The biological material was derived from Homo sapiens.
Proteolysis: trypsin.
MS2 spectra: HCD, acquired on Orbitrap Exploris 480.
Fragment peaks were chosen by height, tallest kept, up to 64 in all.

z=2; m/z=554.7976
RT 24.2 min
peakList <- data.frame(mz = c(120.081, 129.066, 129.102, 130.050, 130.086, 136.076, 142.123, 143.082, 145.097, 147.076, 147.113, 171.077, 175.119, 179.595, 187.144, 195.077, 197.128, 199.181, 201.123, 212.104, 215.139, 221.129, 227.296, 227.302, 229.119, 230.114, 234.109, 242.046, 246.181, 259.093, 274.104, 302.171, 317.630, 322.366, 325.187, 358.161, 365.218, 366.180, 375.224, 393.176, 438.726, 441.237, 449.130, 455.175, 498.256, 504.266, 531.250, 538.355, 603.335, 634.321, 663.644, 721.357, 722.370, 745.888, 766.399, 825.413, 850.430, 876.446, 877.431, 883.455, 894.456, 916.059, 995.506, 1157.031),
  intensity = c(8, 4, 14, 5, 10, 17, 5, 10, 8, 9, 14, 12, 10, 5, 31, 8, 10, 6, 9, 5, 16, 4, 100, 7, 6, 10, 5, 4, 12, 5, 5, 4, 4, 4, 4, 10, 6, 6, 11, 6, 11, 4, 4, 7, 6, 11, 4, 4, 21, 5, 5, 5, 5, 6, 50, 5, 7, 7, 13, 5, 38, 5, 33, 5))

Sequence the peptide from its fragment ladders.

Precursor m/z = 554.7976, charge = 2+, neutral mass = 1107.581 Da.

y ladder, starting at 19.018 for water plus a proton, read from the C-terminus:
y1 147.113: +128.095 = K
y2 246.181: +99.068 = V
y3 375.224: +129.043 = E
y4 504.266: +129.042 = E
y5 603.335: +99.069 = V
y6 766.399: +163.064 = Y
y7 894.456: +128.057 = Q
y8 995.506: +101.050 = T
Last y ion to whole peptide (MH+): 113.08 = L/I

Matched to ITQYVEEVK, 1107.581 Da calc. Note that the steps do not separate L from I.

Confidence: 99%
Fragment assignments: y1-18 129.102, y1-17 130.086, Y immonium 136.076, y1 147.113, a2 187.144, b2-18 197.128, internal-VE-28 201.123, internal-TQ-18 212.104, b2 215.139, internal-VE 229.119, internal-TQ 230.114, y2 246.181, internal-EE 259.093, y5^2+ 302.171, b3-18 325.187, internal-VEE 358.161, y3 375.224, internal-TQY 393.176, y7-18^2+ 438.726, y8^2+ 498.256, y4 504.266, y5 603.335, y6 766.399, y7-18 876.446, y7-17 877.431, y7 894.456, y8 995.506